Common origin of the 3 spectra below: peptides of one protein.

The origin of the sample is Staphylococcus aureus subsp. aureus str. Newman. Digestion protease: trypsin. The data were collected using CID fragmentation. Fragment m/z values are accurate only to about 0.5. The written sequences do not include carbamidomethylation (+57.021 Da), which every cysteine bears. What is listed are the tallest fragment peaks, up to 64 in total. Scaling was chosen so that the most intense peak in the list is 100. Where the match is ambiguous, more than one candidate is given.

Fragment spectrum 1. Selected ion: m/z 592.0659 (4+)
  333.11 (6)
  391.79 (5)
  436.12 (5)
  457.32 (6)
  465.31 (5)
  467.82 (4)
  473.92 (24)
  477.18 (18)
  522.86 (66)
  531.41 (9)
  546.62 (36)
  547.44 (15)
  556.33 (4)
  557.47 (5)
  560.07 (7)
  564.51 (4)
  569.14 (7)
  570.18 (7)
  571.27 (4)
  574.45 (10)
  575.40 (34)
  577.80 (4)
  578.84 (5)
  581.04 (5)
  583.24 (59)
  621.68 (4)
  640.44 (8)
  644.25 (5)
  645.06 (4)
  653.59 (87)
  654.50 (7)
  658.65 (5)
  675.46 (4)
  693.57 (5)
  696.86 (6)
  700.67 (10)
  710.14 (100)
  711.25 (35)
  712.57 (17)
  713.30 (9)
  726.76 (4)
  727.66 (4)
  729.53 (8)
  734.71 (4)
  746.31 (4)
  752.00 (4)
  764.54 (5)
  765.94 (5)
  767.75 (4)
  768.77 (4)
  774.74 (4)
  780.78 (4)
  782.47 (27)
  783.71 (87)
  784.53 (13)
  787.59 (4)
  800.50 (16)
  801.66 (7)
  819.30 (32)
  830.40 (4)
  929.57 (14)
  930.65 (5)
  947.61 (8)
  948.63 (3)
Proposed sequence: ETLKDAAAFIDEHHSDVLLIK
Posterior probability: 99%
Assignments: y12+++ 473.92, y13+++ 522.86, y14+++ 546.62, b6-H2O 640.44, y11++ 653.59, y6 700.67, y12++ 710.14, b7 729.53, b8-H2O 782.47, y13++ 783.71, y7 787.59, b8 800.50, b8 13C 801.66, y14++ 819.30, b9-H2O 929.57

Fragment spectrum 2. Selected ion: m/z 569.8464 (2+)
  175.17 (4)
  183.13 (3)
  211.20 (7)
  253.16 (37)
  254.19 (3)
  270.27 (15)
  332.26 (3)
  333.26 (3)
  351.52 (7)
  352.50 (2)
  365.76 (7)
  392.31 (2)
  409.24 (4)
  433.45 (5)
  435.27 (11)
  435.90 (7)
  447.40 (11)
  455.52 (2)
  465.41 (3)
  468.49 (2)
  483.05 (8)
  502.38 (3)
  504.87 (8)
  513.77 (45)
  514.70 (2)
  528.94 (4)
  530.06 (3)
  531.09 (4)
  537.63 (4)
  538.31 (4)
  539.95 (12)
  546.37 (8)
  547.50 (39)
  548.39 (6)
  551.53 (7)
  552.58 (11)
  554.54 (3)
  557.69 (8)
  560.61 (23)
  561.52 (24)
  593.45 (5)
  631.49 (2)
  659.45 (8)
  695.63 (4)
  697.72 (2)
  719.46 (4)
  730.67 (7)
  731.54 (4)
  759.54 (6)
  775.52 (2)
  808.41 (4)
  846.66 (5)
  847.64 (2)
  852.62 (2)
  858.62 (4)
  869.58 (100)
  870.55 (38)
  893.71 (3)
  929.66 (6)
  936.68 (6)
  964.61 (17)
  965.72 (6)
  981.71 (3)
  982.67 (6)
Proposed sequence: LRPLLHYAR
Posterior probability: 99%
Assignments: y1 175.17, b2-NH3 253.16, b2 270.27, y3-NH3 392.31, y3 409.24, y7++ 435.27, b7++ 447.40, b8++ 483.05, y8++ 513.77, y4 546.37, b5 593.45, y5 659.45, b6 730.67, b6 13C 731.54, y7-NH3 852.62, y7 869.58, y7 13C 870.55, b7 893.71, a8 936.68, b8 964.61, b8 13C 965.72

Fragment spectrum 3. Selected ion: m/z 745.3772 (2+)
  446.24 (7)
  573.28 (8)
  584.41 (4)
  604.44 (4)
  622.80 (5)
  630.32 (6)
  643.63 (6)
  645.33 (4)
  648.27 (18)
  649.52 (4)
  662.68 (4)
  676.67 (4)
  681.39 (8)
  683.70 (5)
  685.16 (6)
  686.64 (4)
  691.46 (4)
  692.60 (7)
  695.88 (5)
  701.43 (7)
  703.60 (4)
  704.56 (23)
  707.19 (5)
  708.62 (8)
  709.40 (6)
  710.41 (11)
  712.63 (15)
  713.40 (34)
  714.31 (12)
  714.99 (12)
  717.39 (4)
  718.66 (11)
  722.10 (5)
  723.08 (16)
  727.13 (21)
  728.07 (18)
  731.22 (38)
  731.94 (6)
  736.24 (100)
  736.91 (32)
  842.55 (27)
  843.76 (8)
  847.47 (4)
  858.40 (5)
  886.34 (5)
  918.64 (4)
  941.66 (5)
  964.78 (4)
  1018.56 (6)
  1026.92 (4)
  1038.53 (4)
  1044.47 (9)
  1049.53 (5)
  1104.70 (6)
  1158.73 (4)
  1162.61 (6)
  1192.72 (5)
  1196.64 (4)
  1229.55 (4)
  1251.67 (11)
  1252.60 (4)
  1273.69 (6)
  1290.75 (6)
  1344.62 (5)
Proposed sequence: HTM(+15.99)YVPLSVNANK
Posterior probability: 99%
Assignments: y4 446.24, b5-H2O 630.32, b5 648.27, a6 717.39, precursor-H2O++ 736.24, y8 842.55, b7 858.40, y9 941.66, b9 1044.47, y10 1104.70, b11 1229.55, y11 1251.67, y11 13C 1252.60

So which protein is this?
Poly(ribitol-phosphate) beta-N-acetylglucosaminyltransferase TarS (tarS, A0A0H3JPC6).

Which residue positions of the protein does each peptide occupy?
ETLKDAAAFIDEHHSDVLLIK (100-120), LRPLLHYAR (298-306), HTMYVPLSVNANK (397-409).

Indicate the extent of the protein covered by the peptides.
43/573 residues (8%).